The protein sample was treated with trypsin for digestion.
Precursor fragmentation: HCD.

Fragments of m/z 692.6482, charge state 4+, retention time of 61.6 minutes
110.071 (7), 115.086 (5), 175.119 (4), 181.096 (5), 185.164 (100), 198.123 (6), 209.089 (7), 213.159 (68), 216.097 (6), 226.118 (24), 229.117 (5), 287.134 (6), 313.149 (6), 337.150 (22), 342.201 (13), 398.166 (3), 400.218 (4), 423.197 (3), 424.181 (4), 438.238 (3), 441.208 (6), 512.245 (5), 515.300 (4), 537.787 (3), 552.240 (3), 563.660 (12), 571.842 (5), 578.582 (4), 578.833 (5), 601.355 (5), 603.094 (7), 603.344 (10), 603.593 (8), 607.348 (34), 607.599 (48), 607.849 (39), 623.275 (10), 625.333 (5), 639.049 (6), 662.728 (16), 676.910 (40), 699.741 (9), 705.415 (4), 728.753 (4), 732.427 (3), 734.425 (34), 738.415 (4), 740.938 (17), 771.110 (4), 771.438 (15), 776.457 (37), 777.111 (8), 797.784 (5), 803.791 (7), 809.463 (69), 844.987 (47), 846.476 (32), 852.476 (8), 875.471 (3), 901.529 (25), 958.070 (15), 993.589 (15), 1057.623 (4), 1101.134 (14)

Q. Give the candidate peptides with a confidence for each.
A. {"LVEPQSQALLHAQPIISIRVWGVGR": "99%"}

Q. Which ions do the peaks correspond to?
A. 175.119 y1, 515.300 y9^2, 571.842 y10^2, 676.910 y12^2, 740.938 y13^2, 776.457 y14^2, 844.987 y15^2, 563.660 y15^3, 901.529 y16^2, 601.355 y16^3, 958.070 y17^2, 639.049 y17^3, 993.589 y18^2, 662.728 y18^3, 1057.623 y19^2, 705.415 y19^3, 1101.134 y20^2, 734.425 y20^3, 777.111 y21^3, 809.463 y22^3, 607.348 y22^4, 852.476 y23^3, 213.159 b2, 342.201 b3, 732.427 y13-17^2, 185.164 a2, 198.123 internal PQ-28, 216.097 internal QS, 226.118 internal PQ, 229.117 internal VE, 287.134 internal SQA, 313.149 internal PQS, 400.218 internal SQAL, 441.208 internal PQSQ, 512.245 internal PQSQA, 625.333 internal PQSQAL, 110.071 immonium H, 607.599 y22^4 M+1, 607.849 y22^4 M+2